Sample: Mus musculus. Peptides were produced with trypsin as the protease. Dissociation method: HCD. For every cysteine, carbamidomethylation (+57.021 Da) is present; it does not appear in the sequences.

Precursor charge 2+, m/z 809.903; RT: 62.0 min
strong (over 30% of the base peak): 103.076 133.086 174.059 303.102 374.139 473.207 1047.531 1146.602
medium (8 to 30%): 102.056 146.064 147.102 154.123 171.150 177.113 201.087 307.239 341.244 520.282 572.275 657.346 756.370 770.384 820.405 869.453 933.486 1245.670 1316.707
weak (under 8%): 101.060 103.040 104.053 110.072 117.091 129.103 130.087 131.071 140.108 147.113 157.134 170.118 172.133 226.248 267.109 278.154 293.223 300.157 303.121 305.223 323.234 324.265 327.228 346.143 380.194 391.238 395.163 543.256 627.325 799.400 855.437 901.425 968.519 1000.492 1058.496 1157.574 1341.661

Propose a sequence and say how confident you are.
  [+42.0106]-MEAVVNLYHELMK, high, 99%

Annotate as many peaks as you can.
374.139 = b3, 303.102 = b2, 1146.602 = y9, 1047.531 = y8, 174.059 = b1, 473.207 = b4, 820.405 = y6, 657.346 = y5, 102.056 = imm. E, 1245.670 = y10, 146.064 = a1, 933.486 = y7, 1316.707 = y11, 201.087 = internal EA, 520.282 = y4, 572.275 = b5, 104.053 = imm. M, 391.238 = y3, 147.113 = y1, 300.157 = internal EAV, 278.154 = y2, 129.103 = y1-H2O, 346.143 = a3, 1341.661 = b11, 799.400 = b7, 543.256 = internal LYHE, 380.194 = internal HEL, 267.109 = internal HE, 130.087 = y1-NH3, 110.072 = imm. H

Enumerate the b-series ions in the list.
b1, b2, b3, b4, b5, b7 and b11.

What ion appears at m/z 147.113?
For m/z 147.113, the assignment is y1: the last residue (K), charge 1+.

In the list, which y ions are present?
y1, y2, y3, y4, y5, y6, y7, y8, y9, y10 and y11.